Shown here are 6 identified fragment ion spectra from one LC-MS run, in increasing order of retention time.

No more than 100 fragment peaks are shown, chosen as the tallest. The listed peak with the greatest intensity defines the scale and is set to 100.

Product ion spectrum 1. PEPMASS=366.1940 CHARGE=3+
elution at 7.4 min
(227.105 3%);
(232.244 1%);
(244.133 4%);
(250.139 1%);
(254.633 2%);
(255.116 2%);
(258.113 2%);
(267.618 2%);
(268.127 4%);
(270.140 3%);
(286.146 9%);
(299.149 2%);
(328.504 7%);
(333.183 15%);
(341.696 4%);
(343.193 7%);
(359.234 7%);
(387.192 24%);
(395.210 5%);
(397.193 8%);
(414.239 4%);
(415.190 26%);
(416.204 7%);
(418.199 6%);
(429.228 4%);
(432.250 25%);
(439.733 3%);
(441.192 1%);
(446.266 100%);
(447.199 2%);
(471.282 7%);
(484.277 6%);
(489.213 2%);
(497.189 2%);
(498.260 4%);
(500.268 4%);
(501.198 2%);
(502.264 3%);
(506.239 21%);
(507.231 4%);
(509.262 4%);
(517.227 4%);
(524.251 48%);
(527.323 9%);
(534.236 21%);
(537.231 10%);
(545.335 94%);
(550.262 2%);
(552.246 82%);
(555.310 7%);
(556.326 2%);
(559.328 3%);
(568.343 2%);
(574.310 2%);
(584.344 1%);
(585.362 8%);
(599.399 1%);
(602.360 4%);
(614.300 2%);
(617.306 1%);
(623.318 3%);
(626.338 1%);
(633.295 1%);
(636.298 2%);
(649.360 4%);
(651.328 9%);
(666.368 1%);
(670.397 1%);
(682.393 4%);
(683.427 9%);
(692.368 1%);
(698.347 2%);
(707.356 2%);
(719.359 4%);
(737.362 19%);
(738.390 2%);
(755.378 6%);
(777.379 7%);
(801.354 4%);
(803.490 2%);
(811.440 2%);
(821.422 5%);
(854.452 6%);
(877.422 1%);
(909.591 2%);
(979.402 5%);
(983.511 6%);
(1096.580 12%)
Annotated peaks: 359.234 [y3], 446.266 [y4], 545.335 [y5], 682.393 [y6], 341.696 [y6++], 811.440 [y7], 484.277 [y8++], 286.146 [b2], 415.190 [b3], 552.246 [b4], 651.328 [b5], 429.228 [y4-NH3], 527.323 [y5-H2O], 333.183 [y6-NH3++], 268.127 [b2-H2O], 397.193 [b3-H2O], 534.236 [b4-H2O], 267.618 [b4-H2O++], 633.295 [b5-H2O], 877.422 [b7-NH3], 387.192 [a3], 524.251 [a4], 623.318 [a5], 1096.580 [p], 414.239 [internal VSRA]
Sequence: EREHVSRAL
Confidence: very likely, 90%

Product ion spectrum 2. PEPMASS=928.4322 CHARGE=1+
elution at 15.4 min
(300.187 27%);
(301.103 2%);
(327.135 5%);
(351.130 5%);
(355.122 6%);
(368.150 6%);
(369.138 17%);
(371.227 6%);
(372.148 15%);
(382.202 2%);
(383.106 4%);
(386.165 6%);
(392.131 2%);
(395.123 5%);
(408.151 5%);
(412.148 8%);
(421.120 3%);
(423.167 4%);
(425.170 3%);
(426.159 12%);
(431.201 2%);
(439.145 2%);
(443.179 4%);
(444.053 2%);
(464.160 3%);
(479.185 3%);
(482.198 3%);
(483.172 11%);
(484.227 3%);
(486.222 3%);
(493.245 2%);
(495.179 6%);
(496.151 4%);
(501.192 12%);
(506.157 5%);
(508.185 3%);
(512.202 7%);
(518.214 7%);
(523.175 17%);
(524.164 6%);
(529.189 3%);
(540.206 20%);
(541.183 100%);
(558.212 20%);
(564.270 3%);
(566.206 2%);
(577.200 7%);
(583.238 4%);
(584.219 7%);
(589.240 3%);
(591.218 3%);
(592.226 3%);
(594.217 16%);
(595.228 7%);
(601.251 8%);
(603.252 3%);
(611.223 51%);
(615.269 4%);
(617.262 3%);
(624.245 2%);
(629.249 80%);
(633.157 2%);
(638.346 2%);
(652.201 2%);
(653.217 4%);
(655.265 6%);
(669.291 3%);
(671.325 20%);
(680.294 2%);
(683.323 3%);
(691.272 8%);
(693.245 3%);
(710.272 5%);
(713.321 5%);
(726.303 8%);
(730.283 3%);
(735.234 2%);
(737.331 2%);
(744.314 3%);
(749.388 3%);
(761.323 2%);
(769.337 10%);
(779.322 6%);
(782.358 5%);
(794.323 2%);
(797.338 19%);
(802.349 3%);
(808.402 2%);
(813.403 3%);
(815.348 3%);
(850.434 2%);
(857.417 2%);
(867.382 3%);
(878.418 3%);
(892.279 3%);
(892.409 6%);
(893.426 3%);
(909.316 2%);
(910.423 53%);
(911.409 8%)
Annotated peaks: 300.187 [y3], 371.227 [y4], 386.165 [b3], 558.212 [b5], 629.249 [b6], 726.303 [b7], 797.338 [b8], 782.358 [y8-H2O], 426.159 [b4-NH3], 540.206 [b5-H2O], 541.183 [b5-NH3], 779.322 [b8-H2O], 601.251 [a6], 769.337 [a8], 910.423 [p-H2O], 911.409 [p-NH3], 372.148 [internal QGDA]
Sequence: QEQGDAPAI
Confidence: near certain, 99%

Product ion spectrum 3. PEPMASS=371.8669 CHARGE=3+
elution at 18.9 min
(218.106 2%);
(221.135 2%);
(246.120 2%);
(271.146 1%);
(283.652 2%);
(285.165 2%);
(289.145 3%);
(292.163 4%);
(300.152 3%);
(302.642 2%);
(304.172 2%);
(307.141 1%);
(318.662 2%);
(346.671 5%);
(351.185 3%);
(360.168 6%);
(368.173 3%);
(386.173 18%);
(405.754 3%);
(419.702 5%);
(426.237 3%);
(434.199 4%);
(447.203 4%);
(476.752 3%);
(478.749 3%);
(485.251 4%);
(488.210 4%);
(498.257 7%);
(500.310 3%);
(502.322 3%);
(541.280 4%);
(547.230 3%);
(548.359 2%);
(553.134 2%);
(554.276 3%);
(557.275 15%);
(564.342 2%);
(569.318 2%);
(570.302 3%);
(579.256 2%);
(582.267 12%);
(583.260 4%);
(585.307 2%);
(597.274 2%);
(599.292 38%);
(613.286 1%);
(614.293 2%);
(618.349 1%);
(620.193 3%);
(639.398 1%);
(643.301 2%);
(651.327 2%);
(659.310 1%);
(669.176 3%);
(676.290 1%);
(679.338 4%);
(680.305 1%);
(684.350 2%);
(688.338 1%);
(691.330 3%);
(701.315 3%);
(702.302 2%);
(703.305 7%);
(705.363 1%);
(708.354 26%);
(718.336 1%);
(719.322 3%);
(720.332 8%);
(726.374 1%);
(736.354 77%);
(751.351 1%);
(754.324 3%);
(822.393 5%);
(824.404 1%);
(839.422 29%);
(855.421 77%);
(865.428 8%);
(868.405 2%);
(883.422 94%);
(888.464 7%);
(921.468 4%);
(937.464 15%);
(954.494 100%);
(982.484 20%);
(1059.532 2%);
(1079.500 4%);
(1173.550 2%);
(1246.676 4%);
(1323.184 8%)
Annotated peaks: 271.146 [b2], 386.173 [b3], 599.292 [b5], 300.152 [b5++], 736.354 [b6], 883.422 [b7], 982.484 [b8], 368.173 [b3-H2O], 582.267 [b5-NH3], 718.336 [b6-H2O], 719.322 [b6-NH3], 360.168 [b6-NH3++], 865.428 [b7-H2O], 708.354 [a6], 855.421 [a7], 954.494 [a8], 351.185 [internal GRH], 485.251 [internal RDGR], 498.257 [internal GRHF]
Sequence: NRDGRHFVL
Confidence: very likely, 95%

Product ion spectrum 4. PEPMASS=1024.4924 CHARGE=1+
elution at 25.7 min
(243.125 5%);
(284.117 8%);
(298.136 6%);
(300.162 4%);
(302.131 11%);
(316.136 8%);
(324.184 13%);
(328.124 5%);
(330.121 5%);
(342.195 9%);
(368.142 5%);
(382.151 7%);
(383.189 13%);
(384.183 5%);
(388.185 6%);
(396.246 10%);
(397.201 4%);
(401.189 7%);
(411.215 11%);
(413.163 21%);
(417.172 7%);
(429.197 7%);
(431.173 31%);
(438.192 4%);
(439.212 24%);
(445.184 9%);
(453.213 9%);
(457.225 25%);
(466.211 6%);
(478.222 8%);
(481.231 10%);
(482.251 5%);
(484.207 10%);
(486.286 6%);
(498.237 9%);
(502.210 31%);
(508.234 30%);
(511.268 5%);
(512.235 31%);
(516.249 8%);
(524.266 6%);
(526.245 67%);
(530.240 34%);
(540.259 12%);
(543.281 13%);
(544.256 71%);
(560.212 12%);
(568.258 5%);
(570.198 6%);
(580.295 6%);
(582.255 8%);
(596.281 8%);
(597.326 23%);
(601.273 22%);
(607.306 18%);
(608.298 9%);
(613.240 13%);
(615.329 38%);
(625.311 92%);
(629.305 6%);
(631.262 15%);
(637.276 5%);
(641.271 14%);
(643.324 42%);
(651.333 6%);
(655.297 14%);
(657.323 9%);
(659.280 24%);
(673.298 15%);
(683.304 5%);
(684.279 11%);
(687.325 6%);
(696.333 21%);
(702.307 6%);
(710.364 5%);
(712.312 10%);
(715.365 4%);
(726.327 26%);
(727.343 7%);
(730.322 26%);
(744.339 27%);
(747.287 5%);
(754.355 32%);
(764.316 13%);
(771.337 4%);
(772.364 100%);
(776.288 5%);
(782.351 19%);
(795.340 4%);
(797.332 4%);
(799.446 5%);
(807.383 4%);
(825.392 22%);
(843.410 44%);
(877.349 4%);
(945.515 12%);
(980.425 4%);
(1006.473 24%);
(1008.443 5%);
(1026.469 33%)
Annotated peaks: 382.151 [y3], 481.231 [y4], 568.258 [y5], 683.304 [y6], 782.351 [y7], 243.125 [b2], 342.195 [b3], 457.225 [b4], 544.256 [b5], 643.324 [b6], 772.364 [b7], 843.410 [b8], 764.316 [y7-H2O], 439.212 [b4-H2O], 526.245 [b5-H2O], 625.311 [b6-H2O], 754.355 [b7-H2O], 825.392 [b8-H2O], 615.329 [a6], 1006.473 [p-H2O], 284.117 [internal VDS-H2O], 302.131 [internal VDS], 431.173 [internal DSVE]
Sequence: EIVDSVEAY
Confidence: very likely, 90%

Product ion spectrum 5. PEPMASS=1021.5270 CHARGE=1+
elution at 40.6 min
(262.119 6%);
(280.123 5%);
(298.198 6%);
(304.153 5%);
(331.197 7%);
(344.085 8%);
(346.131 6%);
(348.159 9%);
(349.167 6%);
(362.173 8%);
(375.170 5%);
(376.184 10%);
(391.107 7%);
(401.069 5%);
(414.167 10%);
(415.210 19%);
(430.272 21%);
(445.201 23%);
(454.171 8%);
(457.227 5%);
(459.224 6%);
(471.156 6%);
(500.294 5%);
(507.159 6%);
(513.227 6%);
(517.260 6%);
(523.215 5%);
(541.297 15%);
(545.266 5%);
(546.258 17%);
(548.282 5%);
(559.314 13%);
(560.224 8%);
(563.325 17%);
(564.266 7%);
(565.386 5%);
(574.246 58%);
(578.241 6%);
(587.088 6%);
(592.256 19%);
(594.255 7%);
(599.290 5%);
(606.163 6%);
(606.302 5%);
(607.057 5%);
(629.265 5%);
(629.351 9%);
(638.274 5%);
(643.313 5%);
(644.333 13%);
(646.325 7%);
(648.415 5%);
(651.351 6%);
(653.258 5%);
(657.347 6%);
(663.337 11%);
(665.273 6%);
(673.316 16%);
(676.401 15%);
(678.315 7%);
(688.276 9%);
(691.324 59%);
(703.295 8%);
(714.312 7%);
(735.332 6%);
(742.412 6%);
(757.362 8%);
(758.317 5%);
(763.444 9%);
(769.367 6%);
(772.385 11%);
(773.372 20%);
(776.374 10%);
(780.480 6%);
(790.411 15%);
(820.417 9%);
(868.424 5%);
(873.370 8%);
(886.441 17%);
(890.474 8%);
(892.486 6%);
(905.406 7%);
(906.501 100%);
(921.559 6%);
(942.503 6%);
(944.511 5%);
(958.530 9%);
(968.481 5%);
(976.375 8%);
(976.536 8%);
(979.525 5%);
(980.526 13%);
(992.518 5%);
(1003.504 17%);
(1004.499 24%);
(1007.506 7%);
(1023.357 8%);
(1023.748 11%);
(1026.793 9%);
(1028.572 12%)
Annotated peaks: 430.272 [y4], 559.314 [y5], 906.501 [y8], 376.184 [b3], 592.256 [b5], 691.324 [b6], 541.297 [y5-H2O], 776.374 [y7-NH3], 445.201 [b4-H2O], 574.246 [b5-H2O], 673.316 [b6-H2O], 772.385 [b7-H2O], 564.266 [a5], 663.337 [a6], 1003.504 [p-H2O], 1004.499 [p-NH3], 415.210 [internal SEVV]
Sequence: DIFSEVVGR
Confidence: near certain, 99%

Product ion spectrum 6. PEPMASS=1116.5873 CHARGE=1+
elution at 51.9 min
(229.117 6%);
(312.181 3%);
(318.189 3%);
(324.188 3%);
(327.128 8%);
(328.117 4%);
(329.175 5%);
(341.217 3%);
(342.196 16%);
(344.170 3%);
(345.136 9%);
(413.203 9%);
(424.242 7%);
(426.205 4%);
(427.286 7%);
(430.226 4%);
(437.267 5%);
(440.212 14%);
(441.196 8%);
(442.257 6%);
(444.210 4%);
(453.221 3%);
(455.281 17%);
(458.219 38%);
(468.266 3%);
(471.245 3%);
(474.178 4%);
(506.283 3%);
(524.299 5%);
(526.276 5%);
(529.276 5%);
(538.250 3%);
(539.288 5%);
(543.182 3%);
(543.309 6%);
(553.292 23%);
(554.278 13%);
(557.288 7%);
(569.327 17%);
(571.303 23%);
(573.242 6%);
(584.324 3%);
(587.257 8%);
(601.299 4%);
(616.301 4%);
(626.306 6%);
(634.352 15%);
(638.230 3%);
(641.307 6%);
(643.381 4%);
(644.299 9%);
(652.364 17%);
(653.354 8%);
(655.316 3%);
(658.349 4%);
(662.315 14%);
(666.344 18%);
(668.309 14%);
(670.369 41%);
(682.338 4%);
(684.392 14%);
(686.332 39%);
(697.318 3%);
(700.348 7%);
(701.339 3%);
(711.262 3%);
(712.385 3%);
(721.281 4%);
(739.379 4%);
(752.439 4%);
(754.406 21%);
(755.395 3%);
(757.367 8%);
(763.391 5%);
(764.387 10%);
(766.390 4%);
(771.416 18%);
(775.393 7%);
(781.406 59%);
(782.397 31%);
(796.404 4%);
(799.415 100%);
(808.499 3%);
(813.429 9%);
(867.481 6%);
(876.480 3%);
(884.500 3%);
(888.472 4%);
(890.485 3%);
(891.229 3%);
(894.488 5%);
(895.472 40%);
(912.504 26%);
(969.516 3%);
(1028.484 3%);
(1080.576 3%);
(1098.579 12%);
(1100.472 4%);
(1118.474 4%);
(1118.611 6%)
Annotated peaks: 318.189 [y2], 662.315 [y5], 775.393 [y6], 888.472 [y7], 229.117 [b2], 342.196 [b3], 455.281 [b4], 569.327 [b5], 670.369 [b6], 799.415 [b7], 912.504 [b8], 644.299 [y5-H2O], 757.367 [y6-H2O], 969.516 [y8-H2O], 437.267 [b4-H2O], 652.364 [b6-H2O], 653.354 [b6-NH3], 781.406 [b7-H2O], 782.397 [b7-NH3], 894.488 [b8-H2O], 895.472 [b8-NH3], 427.286 [a4], 771.416 [a7], 884.500 [a8], 1098.579 [p-H2O], 327.128 [internal NTE-H2O], 329.175 [internal INT], 341.217 [internal IIN], 345.136 [internal NTE], 442.257 [internal IINT], 458.219 [internal INTE]
Sequence: EVIINTEIW
Confidence: near certain, 99%

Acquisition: Species sampled: Homo sapiens. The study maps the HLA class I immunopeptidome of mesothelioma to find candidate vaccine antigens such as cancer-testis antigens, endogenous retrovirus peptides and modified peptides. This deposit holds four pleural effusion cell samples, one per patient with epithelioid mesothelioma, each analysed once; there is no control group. Conditions of this sample: material: pleural effusion cells; clinical group: epithelioid malignant pleural mesothelioma; extract: HLA class I peptides (W6/32 immunoprecipitation). The peptides were not produced by a protease digestion step. Instrument: Bruker Daltonics timsTOF series.